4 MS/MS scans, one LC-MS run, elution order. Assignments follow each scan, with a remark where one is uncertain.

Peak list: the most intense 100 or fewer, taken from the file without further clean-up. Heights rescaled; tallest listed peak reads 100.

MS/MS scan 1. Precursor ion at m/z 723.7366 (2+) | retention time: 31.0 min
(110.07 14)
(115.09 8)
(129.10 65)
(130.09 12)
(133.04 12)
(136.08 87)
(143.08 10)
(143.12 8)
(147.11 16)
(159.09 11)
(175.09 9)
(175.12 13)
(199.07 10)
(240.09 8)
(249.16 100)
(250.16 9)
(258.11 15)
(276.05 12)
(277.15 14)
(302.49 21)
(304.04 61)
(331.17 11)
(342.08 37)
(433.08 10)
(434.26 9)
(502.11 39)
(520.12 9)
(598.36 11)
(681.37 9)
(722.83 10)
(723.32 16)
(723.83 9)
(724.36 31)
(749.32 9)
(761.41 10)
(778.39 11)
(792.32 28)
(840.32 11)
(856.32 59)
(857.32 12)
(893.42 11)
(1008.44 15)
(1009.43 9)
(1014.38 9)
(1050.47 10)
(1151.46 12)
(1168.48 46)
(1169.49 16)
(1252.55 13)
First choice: C[Pyro-carbamidomethyl]C[Carbamidomethyl]ESASEDC[Carbamidomethyl]M[Oxidation]AK [40%]
Measured neutral mass: 1445.459 Da
Assigned peaks:
| m/z | ion |
|---|---|
| 147.11 | y1 |
| 856.32 | y7 |
| 1014.38 | y9 |
| 304.04 | b2 |
| 433.08 | b3 |
| 520.12 | b4 |
| 129.10 | y1-H2O |
| 130.09 | y1-NH3 |
| 792.32 | y7-CH4SO |
| 502.11 | b4-H2O |
| 276.05 | a2 |
| 133.04 | imm C(cam) |
| 857.32 | y7 isotope |

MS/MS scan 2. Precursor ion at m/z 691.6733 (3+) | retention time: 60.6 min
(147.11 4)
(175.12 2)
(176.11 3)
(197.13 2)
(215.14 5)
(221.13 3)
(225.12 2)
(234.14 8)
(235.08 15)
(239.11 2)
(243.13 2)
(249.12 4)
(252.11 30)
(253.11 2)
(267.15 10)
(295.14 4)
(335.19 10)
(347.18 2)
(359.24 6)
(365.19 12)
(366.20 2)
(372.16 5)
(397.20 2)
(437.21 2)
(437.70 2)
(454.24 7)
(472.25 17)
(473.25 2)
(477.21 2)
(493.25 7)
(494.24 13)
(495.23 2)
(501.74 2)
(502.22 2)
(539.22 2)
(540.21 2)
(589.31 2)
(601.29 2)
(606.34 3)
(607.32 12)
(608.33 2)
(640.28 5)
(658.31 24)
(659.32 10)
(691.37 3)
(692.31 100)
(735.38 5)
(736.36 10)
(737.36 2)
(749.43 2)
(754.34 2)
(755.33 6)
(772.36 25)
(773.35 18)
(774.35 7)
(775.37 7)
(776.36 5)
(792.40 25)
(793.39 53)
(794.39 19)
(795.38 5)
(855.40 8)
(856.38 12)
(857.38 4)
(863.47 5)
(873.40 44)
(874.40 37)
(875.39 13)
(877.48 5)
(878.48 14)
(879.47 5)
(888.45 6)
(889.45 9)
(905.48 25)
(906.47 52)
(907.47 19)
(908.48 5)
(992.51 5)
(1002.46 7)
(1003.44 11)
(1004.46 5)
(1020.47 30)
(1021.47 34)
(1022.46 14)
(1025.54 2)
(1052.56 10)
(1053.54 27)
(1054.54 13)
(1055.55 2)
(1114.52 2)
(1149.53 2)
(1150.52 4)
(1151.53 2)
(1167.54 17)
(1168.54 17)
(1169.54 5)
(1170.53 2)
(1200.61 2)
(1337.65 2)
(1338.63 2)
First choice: NHLQ[Deamidated]LEGLFFTNGEHTSK [95%]
Measured neutral mass: 2071.998 Da
Assigned peaks:
| m/z | ion |
|---|---|
| 147.11 | y1 |
| 234.14 | y2 |
| 335.19 | y3 |
| 472.25 | y4 |
| 601.29 | y5 |
| 658.31 | y6 |
| 772.36 | y7 |
| 873.40 | y8 |
| 437.21 | y8 2+ |
| 1020.47 | y9 |
| 1167.54 | y10 |
| 1337.65 | y12 |
| 252.11 | b2 |
| 365.19 | b3 |
| 494.24 | b4 |
| 607.32 | b5 |
| 736.36 | b6 |
| 793.39 | b7 |
| 397.20 | b7 2+ |
| 906.47 | b8 |
| 1053.54 | b9 |
| 1200.61 | b10 |
| 454.24 | y4-H2O |
| 754.34 | y7-H2O |
| 755.33 | y7-NH3 |
| 855.40 | y8-H2O |
| 856.38 | y8-NH3 |
| 1002.46 | y9-H2O |
| 1003.44 | y9-NH3 |
| 501.74 | y9-H2O 2+ |
| 502.22 | y9-NH3 2+ |
| 1149.53 | y10-H2O |
| 1150.52 | y10-NH3 |
| 235.08 | b2-NH3 |
| 347.18 | b3-H2O |
| 477.21 | b4-NH3 |
| 589.31 | b5-H2O |
| 775.37 | b7-H2O |
| 776.36 | b7-NH3 |
| 888.45 | b8-H2O |
| 889.45 | b8-NH3 |
| 1025.54 | a9 |
| 215.14 | int(LQ[Deamidated]-CO) |
| 221.13 | int(FT-CO) |
| 239.11 | int(HT) |
| 243.13 | int(LQ[Deamidated]) |
| 249.12 | int(FT) |
| 267.15 | int(FF-CO) |
| 295.14 | int(FF) |
| 253.11 | b2 isotope |
| 366.20 | b3 isotope |
| 608.33 | b5 isotope |
| 659.32 | y6 isotope |
| 737.36 | b6 isotope |
| 794.39 | b7 isotope |
| 857.38 | y8-NH3 isotope |
| 907.47 | b8 isotope |
| 908.48 | b8 2nd isotope |
| 1004.46 | y9-NH3 isotope |
| 1054.54 | b9 isotope |
| 1055.55 | b9 2nd isotope |
| 1168.54 | y10 isotope |
| 1169.54 | y10 2nd isotope |

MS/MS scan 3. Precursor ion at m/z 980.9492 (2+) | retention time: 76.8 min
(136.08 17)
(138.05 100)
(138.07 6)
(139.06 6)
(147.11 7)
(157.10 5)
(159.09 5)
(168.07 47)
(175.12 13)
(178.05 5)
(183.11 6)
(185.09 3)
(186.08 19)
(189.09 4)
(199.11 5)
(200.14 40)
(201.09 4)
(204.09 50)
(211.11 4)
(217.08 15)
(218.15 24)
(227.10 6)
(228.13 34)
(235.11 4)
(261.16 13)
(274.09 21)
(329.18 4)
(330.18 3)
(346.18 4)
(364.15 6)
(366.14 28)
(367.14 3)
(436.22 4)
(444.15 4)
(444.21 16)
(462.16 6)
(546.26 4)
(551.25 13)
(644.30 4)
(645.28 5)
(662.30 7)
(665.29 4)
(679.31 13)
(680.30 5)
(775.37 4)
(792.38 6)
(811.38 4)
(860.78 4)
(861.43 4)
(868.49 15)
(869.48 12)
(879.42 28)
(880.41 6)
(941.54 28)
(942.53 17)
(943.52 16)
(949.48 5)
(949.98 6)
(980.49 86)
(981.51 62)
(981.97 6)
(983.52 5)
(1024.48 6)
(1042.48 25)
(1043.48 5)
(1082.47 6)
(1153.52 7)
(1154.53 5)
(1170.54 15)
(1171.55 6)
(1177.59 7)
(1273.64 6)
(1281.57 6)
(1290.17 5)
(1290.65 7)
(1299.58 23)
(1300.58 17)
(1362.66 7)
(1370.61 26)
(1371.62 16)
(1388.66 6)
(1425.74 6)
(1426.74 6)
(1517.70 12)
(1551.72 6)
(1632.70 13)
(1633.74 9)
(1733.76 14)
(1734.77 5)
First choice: NLTDFAEQYSIQDW[Dioxidation]AK [90%]
Measured neutral mass: 1959.884 Da
Assigned peaks:
| m/z | ion |
|---|---|
| 147.11 | y1 |
| 218.15 | y2 |
| 436.22 | y3 |
| 551.25 | y4 |
| 679.31 | y5 |
| 792.38 | y6 |
| 879.42 | y7 |
| 1042.48 | y8 |
| 1170.54 | y9 |
| 1299.58 | y10 |
| 1370.61 | y11 |
| 1517.70 | y12 |
| 1632.70 | y13 |
| 1733.76 | y14 |
| 228.13 | b2 |
| 329.18 | b3 |
| 444.21 | b4 |
| 1082.47 | b9 |
| 775.37 | y6-NH3 |
| 1024.48 | y8-H2O |
| 1153.52 | y9-NH3 |
| 1281.57 | y10-H2O |
| 211.11 | b2-NH3 |
| 644.30 | b6-H2O |
| 645.28 | b6-NH3 |
| 200.14 | a2 |
| 189.09 | int(TD-CO) |
| 201.09 | int(AE) |
| 217.08 | int(TD) |
| 364.15 | int(TDF) |
| 462.16 | int(QDW[Dioxidation]) |
| 136.08 | imm Y |
| 159.09 | imm W |
| 1043.48 | y8 isotope |
| 1171.55 | y9 isotope |
| 1300.58 | y10 isotope |
| 1371.62 | y11 isotope |
| 1734.77 | y14 isotope |

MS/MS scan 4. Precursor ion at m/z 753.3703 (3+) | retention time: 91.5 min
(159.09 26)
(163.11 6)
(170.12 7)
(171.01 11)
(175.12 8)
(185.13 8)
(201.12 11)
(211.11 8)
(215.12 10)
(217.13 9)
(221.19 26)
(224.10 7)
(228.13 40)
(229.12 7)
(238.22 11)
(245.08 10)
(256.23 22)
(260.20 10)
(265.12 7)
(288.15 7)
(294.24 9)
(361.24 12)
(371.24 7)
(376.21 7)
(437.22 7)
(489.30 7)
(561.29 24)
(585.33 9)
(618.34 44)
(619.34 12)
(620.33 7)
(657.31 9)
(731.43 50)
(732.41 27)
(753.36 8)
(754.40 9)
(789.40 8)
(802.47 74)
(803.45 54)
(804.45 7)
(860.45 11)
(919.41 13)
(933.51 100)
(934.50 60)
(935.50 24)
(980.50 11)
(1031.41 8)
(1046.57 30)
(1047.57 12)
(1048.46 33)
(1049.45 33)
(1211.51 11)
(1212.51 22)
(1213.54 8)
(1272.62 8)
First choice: VQLSNDFDEYIMAIEQTIK picked at isotope +1 [85%]
Measured neutral mass: 2257.089 Da (M+1 peak)
Assigned peaks:
| m/z | ion |
|---|---|
| 260.20 | y2 |
| 361.24 | y3 |
| 489.30 | y4 |
| 618.34 | y5 |
| 731.43 | y6 |
| 802.47 | y7 |
| 933.51 | y8 |
| 228.13 | b2 |
| 657.31 | b6 |
| 919.41 | b8 |
| 1048.46 | b9 |
| 1211.51 | b10 |
| 211.11 | b2-NH3 |
| 1031.41 | b9-NH3 |
| 185.13 | int(AI) |
| 201.12 | int(LS) |
| 245.08 | int(DE) |
| 1212.51 | b10 isotope |

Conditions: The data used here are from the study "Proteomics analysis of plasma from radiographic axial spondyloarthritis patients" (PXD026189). The sample was obtained from Homo sapiens. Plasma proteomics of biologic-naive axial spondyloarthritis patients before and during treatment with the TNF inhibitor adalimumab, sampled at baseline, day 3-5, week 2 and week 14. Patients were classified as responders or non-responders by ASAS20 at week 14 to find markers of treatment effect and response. Plasma depleted of six abundant proteins (Hu6 affinity cartridge), short SDS-PAGE migration, single band excised, trypsin digestion, label-free LC-MS/MS on Q Exactive HF. Experimental condition: material: depleted plasma; treatment: adalimumab; clinical group: axial spondyloarthritis, responder. The protein sample was treated with trypsin for digestion. Instrument of acquisition: Q Exactive HF.